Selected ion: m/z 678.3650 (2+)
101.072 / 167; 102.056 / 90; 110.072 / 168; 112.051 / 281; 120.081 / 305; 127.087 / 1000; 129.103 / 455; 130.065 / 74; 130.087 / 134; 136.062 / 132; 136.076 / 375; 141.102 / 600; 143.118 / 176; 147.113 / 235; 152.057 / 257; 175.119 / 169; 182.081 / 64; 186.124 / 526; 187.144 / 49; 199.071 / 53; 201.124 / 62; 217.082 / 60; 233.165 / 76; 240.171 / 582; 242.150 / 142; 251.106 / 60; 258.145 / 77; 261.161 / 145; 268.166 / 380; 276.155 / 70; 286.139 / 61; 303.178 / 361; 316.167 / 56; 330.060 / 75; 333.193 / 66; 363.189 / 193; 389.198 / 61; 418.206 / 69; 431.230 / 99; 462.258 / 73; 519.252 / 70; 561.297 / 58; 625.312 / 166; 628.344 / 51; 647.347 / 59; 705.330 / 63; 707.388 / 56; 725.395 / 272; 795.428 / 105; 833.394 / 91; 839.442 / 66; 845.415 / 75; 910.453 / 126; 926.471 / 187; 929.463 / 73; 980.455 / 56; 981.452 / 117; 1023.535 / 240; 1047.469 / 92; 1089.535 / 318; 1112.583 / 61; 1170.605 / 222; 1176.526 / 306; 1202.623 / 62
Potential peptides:
1. [Carbamidomethyl]-KFLDGIYVSEK, probability 0.75
2. K[Carbamidomethyl]FLDGIYVSEK, probability 0.15
The fragments leave the site open.
Observed mass: 1354.715 Da
Explained peaks for the first candidate:
102.056 Imm-E
120.081 Imm-F
129.103 y1-H2O
130.087 y1-NH3
136.076 Imm-Y
147.113 y1
186.124 b1
258.145 y2-H2O
276.155 y2
286.139 LDG internal
316.167 b2-NH3
333.193 b2
363.189 y3
462.258 y4
561.297 b4
625.312 y5
795.428 y7
910.453 y8
1023.535 y9
1170.605 y10

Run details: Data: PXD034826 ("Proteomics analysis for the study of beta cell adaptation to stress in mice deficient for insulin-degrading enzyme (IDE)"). Organism of origin: Mus musculus. Sample details: strain: NOD; material: pancreatic islets. Proteolysis was carried out with trypsin. Acquired on timsTOF. Multiply charged fragments may be listed at their singly charged m/z, since the data were charge-deconvoluted.